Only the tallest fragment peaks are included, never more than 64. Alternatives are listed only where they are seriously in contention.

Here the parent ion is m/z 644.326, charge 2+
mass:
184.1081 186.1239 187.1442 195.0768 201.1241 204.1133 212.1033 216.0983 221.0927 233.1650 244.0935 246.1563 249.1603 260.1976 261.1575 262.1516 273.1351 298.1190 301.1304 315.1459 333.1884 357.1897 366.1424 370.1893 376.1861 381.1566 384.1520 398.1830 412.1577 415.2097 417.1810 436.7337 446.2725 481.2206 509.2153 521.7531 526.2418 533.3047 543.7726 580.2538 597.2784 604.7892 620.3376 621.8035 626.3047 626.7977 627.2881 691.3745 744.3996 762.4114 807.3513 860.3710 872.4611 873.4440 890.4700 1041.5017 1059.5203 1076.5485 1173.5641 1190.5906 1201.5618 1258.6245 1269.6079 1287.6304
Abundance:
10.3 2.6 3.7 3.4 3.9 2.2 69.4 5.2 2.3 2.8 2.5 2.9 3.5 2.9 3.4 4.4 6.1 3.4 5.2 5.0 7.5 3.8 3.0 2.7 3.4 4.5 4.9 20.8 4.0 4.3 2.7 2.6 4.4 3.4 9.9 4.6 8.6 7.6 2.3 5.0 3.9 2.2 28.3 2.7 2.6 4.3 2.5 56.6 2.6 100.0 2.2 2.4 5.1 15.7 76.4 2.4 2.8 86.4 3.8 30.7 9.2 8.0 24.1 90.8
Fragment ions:
  762.4114 y8
  1076.5485 y10
  890.4700 y9
  212.1033 b2
  691.3745 y7
  1190.5906 y11
  620.3376 y6
  398.1830 b3
  873.4440 y9-17
  184.1081 a2
  509.2153 b4-17
  526.2418 b4
  533.3047 y5
  333.1884 y3
  273.1351 internal NW-28
  301.1304 internal NW
  872.4611 y9-18
  580.2538 b5-17
  315.1459 internal WQ
  381.1566 b3-17
  446.2725 y4
  262.1516 y2
  597.2784 b5
  201.1241 internal SI
  1173.5641 y11-17
  195.0768 b2-17
  1059.5203 y10-17
  370.1893 a3
  436.7337 y9-18^2
  744.3996 y8-18
Candidate peptides:
1. PNWQAASSIASR | 99%
Formula: C55H86N18O18 | Calculated monoisotopic mass: 1286.6367 Da | Bond coverage: 10 of 11 | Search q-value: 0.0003 | From protein: Superkiller protein 3 (SKI3, P17883) | Location: 676-687

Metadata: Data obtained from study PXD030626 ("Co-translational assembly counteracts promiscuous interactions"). organism=Saccharomyces cerevisiae. The study asks whether structural motifs in yeast nucleoporins drive co-translational assembly of nuclear pore subcomplexes. Quantitative mass spectrometry of StrepII-tagged Nsp1 pull-downs compared complex composition between Nup57 wild-type and Nup57 mutant strains (alpha-beta domain deletion and CCS1 chimeras with Nup82). Recorded for this sample: material: affinity pull-down eluate. The protease used was trypsin. Mass spectrometer: Orbitrap Fusion Lumos. The peak lists were processed by MaxQuant, which moves fragments of known charge to their 1+ m/z.